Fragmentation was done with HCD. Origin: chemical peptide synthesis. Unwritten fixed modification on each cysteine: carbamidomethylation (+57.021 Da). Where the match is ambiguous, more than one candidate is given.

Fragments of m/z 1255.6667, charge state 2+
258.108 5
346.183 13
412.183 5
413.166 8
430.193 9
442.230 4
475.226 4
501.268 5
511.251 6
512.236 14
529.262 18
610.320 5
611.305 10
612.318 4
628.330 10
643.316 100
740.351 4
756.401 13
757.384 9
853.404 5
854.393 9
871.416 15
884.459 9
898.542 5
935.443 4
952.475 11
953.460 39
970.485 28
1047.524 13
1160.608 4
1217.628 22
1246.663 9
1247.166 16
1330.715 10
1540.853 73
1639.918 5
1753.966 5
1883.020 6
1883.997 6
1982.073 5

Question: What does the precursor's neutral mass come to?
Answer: 2509.319 Da, the result of (m/z minus 1.00728) times 2.

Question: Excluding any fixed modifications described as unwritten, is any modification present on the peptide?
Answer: Nope.

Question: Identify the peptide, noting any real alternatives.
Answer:
#1 QETAVVENVPILGLYQIPAEGGGR [0.99]

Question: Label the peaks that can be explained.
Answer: 258.11 (b2), 346.18 (y4), 412.18 (b4-H2O), 413.17 (b4-NH3), 430.19 (b4), 442.23 (internal VVEN), 475.23 (y5), 501.27 (a5), 511.25 (b5-H2O), 512.24 (b5-NH3), 529.26 (b5), 610.32 (b6-H2O), 611.31 (b6-NH3), 628.33 (b6), 643.32 (y7), 740.35 (b7-NH3), 756.40 (y8), 853.40 (b8-H2O), 854.39 (b8-NH3), 871.42 (b8), 884.46 (y9), 952.48 (b9-H2O), 953.46 (b9-NH3), 970.49 (b9), 1047.52 (y10), 1160.61 (y11), 1217.63 (y12), 1246.66 (precursor-H2O++), 1247.17 (precursor-H2O++ isotope), 1330.72 (y13), 1540.85 (y15), 1639.92 (y16), 1753.97 (y17), 1982.07 (y19)